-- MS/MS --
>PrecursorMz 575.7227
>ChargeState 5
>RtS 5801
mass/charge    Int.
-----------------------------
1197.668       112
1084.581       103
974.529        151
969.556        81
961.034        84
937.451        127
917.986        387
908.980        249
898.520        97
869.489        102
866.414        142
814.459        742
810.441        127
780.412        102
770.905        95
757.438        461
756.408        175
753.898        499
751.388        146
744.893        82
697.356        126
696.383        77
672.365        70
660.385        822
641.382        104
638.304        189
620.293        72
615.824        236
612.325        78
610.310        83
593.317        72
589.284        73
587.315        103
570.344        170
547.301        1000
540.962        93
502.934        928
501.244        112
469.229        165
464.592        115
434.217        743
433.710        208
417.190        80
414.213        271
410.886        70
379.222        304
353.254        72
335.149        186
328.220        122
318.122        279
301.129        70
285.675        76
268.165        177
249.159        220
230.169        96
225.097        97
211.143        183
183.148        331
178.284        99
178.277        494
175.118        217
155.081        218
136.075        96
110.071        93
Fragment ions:
175.118	y1
335.149	y2
434.217	y3
547.301	y4
660.385	y5
757.438	y6
379.222	y6++
814.459	y7
414.213	b3
501.244	b4
638.304	b5
751.388	b6
866.414	b7
433.710	b7++
937.451	b8
469.229	b8++
696.383	b10++
464.592	b10+++
753.898	b11++
502.934	b11+++
810.441	b12++
593.317	b14+++
917.986	b15++
612.325	b15+++
974.529	b16++
318.122	y2-NH3
417.190	y3-NH3
620.293	b5-H2O
744.893	b11-H2O++
908.980	b15-H2O++
249.159	a2
610.310	a5
155.081	GP internal
183.148	PL-CO internal
211.143	PL internal
225.097	HS internal
268.165	IGP internal
301.129	YH internal
570.344	PK[+229.1629]D internal
641.382	DAPK[+229.1629] internal
110.071	H immonium
136.075	Y immonium
230.169	tag ion
Possible peptides:
- IYHSHIDAPK[+229.1629]DIASGLIGPLIVC[+57.0215]R 99%
Calculated monoisotopic mass: 2873.5789 Da | Share of listed intensity explained: 81%

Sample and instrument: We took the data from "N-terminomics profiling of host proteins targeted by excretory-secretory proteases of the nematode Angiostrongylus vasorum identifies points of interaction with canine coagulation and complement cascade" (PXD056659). Species listed for the study: Canis lupus familiaris and Angiostrongylus vasorum. Sample conditions: material: serum; health: healthy; tmt channels: Angiostrongylus vasorum ESP-treated and PBS control, 5 dogs each; extract: post-polymer N-terminal peptides (TAILS). Proteins were cut into peptides with trypsin. MS2 spectra: HCD, acquired on Orbitrap Fusion Lumos.